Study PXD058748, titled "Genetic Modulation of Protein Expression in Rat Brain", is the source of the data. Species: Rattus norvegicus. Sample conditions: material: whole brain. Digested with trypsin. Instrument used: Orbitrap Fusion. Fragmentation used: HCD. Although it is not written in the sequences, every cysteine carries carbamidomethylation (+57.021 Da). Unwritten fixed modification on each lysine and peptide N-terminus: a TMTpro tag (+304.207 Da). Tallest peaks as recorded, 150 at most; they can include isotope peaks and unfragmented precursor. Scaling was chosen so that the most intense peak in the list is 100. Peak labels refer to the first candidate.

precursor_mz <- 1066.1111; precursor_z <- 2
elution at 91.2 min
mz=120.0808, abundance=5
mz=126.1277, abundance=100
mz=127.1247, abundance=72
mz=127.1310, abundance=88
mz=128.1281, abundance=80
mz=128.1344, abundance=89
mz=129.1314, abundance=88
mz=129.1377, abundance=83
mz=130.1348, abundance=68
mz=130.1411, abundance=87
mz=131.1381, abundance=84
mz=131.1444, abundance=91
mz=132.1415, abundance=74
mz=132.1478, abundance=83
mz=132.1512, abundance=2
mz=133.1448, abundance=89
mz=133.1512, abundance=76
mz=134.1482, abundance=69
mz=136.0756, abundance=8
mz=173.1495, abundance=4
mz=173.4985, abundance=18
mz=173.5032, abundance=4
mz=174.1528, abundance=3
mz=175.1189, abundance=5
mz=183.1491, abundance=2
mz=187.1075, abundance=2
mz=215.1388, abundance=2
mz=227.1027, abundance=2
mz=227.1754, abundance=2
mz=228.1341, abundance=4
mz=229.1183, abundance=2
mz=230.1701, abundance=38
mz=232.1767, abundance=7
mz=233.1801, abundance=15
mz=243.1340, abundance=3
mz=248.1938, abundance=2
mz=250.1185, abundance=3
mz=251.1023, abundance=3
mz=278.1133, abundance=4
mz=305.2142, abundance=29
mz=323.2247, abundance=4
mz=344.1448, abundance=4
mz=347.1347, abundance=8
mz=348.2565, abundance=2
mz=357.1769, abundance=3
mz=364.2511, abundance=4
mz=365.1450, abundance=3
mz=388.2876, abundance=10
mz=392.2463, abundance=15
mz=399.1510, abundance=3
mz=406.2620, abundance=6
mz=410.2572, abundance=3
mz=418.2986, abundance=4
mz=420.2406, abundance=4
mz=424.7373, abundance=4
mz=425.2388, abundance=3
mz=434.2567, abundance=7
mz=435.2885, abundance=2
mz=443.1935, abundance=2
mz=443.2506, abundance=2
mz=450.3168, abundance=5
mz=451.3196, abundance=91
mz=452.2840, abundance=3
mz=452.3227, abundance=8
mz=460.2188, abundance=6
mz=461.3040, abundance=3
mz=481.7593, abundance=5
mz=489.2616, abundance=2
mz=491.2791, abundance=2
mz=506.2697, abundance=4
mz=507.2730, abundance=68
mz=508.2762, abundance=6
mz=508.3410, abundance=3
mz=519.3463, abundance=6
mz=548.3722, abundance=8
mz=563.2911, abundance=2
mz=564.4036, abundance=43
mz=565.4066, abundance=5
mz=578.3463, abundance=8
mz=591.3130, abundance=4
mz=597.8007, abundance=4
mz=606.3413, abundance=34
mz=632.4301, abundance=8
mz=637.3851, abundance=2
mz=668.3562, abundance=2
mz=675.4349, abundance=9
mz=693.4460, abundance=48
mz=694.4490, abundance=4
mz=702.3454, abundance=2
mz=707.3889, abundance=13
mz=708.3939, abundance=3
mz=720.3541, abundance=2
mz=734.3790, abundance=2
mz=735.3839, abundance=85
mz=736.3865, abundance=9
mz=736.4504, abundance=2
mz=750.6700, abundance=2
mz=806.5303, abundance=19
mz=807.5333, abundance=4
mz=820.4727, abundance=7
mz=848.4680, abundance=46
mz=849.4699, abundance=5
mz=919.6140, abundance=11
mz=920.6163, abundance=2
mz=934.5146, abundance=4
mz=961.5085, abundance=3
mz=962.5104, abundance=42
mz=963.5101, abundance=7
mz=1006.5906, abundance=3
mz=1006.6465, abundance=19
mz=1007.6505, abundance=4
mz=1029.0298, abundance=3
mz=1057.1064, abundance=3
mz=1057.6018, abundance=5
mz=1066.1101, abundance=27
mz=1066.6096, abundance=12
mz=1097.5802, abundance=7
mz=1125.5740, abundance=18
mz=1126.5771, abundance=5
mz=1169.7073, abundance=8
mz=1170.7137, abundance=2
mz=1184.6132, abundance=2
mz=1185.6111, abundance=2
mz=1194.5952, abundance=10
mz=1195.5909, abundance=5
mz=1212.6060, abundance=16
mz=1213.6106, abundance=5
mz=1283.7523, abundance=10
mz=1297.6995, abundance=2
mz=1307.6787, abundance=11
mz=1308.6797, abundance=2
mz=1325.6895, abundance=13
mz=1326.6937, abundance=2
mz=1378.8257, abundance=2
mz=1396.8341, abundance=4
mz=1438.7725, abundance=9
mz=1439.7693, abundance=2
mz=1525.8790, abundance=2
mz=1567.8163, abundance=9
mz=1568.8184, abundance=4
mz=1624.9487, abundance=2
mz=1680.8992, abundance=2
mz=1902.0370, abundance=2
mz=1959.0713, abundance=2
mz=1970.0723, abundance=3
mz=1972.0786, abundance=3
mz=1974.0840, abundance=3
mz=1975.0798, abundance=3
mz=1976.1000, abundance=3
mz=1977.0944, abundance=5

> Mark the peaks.
451.3196	y1
564.4036	y2
693.4460	y3
806.5303	y4
919.6140	y5
1006.6465	y6
1169.7073	y7
1283.7523	y8
1396.8341	y9
1525.8790	y10
1624.9487	y11
392.2463	b1
507.2730	b2
606.3413	b3
735.3839	b4
848.4680	b5
962.5104	b6
1125.5740	b7
1212.6060	b8
1325.6895	b9
1438.7725	b10
1567.8163	b11
1680.8992	b12
675.4349	y3-18
1378.8257	y9-18
489.2616	b2-18
1194.5952	b8-18
1307.6787	b9-18
364.2511	a1
578.3463	a3
707.3889	a4
820.4727	a5
934.5146	a6
1097.5802	a7
1184.6132	a8
1297.6995	a9
1057.1064	parent-18(2+)
1057.6018	parent-17(2+)
1066.1101	parent(2+)
215.1388	internal EI-28
227.1754	internal LI
228.1341	internal IN
229.1183	internal VE
243.1340	internal EI
250.1185	internal NY-28
251.1023	internal YS
278.1133	internal NY
344.1448	internal DVE
347.1347	internal NYS-18
357.1769	internal EIN
365.1450	internal NYS
443.2506	internal SLIE
136.0756	Y immonium
305.2142	intact tag
126.1277	reporter ion
127.1247	reporter ion
127.1310	reporter ion
128.1281	reporter ion
128.1344	reporter ion
129.1314	reporter ion
129.1377	reporter ion
130.1348	reporter ion
130.1411	reporter ion
131.1381	reporter ion
131.1444	reporter ion
132.1415	reporter ion
132.1478	reporter ion
132.1512	reporter ion
133.1448	reporter ion
133.1512	reporter ion
134.1482	reporter ion
452.3227	y1 iso1
508.2762	b2 iso1
565.4066	y2 iso1
694.4490	y3 iso1
708.3939	a4 iso1
736.3865	b4 iso1
807.5333	y4 iso1
849.4699	b5 iso1
920.6163	y5 iso1
963.5101	b6 iso1
1007.6505	y6 iso1
1066.6096	parent(2+) iso1
1126.5771	b7 iso1
1170.7137	y7 iso1
1185.6111	a8 iso1
1195.5909	b8-18 iso1
1213.6106	b8 iso1
1308.6797	b9-18 iso1
1326.6937	b9 iso1
1439.7693	b10 iso1
1568.8184	b11 iso1

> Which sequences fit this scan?
SDVEINYSLIEIK
Posterior probability: 99%

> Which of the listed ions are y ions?
y1, y2, y3, y4, y5, y6, y7, y8, y9, y10 and y11.

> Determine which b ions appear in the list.
b1, b2, b3, b4, b5, b6, b7, b8, b9, b10, b11 and b12.